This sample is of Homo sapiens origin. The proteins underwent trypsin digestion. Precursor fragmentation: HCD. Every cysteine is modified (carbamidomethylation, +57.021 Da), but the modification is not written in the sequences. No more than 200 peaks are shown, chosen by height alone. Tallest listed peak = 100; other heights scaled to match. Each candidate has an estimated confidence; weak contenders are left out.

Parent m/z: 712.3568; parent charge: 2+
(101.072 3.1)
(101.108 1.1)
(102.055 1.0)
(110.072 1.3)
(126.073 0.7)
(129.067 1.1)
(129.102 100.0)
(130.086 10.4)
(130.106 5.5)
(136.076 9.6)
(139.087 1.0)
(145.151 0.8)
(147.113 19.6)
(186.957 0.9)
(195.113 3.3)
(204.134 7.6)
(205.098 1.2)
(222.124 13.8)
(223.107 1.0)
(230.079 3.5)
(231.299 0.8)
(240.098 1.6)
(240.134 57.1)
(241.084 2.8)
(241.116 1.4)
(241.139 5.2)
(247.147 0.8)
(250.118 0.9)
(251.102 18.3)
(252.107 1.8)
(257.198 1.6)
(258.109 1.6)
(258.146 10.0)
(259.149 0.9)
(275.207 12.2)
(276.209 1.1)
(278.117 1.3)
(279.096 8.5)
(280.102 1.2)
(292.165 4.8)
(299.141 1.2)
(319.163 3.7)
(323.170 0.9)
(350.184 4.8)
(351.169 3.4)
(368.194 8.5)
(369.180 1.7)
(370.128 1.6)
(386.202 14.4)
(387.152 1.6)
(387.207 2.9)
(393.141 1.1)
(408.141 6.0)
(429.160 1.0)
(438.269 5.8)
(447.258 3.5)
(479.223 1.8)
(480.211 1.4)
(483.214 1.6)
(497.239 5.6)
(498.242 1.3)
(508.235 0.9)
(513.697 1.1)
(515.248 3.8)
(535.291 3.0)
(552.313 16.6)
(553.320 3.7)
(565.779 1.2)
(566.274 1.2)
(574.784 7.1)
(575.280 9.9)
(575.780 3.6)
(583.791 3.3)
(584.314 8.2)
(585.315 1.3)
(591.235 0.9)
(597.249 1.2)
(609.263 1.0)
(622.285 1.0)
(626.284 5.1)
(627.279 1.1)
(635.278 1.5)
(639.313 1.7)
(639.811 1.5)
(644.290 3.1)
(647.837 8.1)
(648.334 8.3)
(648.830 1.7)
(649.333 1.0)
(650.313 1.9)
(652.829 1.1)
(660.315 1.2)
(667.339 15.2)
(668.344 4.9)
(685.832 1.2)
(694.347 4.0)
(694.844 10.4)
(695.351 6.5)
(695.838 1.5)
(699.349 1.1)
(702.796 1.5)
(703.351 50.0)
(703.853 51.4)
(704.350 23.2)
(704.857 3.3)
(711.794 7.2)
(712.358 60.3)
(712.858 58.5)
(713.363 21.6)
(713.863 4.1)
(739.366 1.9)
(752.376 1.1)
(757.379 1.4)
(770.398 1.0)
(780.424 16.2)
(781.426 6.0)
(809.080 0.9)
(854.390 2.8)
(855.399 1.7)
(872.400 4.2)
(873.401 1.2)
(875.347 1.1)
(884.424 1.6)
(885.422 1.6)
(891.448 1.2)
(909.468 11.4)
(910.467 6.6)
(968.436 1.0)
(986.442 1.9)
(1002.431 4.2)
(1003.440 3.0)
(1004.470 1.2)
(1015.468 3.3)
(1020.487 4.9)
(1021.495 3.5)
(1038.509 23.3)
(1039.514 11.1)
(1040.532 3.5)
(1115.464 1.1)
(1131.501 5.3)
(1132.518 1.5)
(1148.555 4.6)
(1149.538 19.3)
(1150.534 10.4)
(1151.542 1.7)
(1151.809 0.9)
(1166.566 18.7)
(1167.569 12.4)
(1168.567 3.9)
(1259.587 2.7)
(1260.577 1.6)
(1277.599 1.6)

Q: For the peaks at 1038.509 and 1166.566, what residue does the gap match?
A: The distance between the peaks is 128.057, which fits the residue mass of glutamine (Q), 128.059.

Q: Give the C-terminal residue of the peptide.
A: Lysine (K).

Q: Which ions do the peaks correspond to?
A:
ion	m/z
y1 +K	147.113
y2 +K	275.207
y3 +Y	438.269
y4 +N	552.313
y5 +D	667.339
y6 +I	780.424
y7 +E	909.468
y8 +E	1038.509
y9 +Q	1166.566
y9^2+	583.791
y10^2+ +K	647.837
b2 +EK	258.146
b3 +Q	386.202
b4 +E	515.248
b5 +E	644.290
b6 +I	757.379
b7 +D	872.400
b8 +N	986.442
b10 +YK	1277.599
b10^2+	639.313
y1-H2O	129.102
y1-NH3	130.086
y2-H2O	257.198
y4-NH3	535.291
y5-NH3	650.313
y7-H2O	891.448
y8-H2O	1020.487
y9-H2O	1148.555
y9-NH3	1149.538
y9-H2O^2+	574.784
y9-NH3^2+	575.280
b2-H2O	240.134
b2-NH3	241.116
b3-H2O	368.194
b3-NH3	369.180
b4-H2O	497.239
b5-H2O	626.284
b6-H2O	739.366
b7-H2O	854.390
b8-H2O	968.436
b9-H2O	1131.501
b10-H2O	1259.587
a1	102.055
precursor-H2O^2+	703.351
precursor-NH3^2+	703.853
precursor^2+	712.358
DN internal	230.079
QE-H2O internal	240.098
QE internal	258.109
YK internal	292.165
QEE internal	387.152
DNY internal	393.141
imm Q	101.072
imm K	101.108
imm Y	136.076
y1-H2O iso1	130.106
b2-H2O iso1	241.139
b2 iso1	259.149
y2 iso1	276.209
b3 iso1	387.207
b4-H2O iso1	498.242
y4 iso1	553.320
y9-NH3^2+ iso1	575.780
b10^2+ iso1	639.811
y10^2+ iso1	648.334
y5 iso1	668.344
precursor-NH3^2+ iso1	704.350
precursor-NH3^2+ iso2	704.857
precursor^2+ iso1	712.858
precursor^2+ iso2	713.363
precursor^2+ iso3	713.863
y6 iso1	781.426
b7-H2O iso1	855.399
b7 iso1	873.401
y7 iso1	910.467
y8-H2O iso1	1021.495
y8 iso1	1039.514
y9-NH3 iso1	1150.534
y9-NH3 iso2	1151.542
y9 iso1	1167.569
y9 iso2	1168.567

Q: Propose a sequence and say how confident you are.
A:
- EKQEEIDNYKK (99%)

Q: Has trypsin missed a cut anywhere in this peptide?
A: Count: 2. Location: after K2 and K10.

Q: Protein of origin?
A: ELKS/Rab6-interacting/CAST family member 1 (ERC1, Q8IUD2), residues 642 to 652.

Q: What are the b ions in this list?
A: b2, b3, b4, b5, b6, b7, b8 and b10.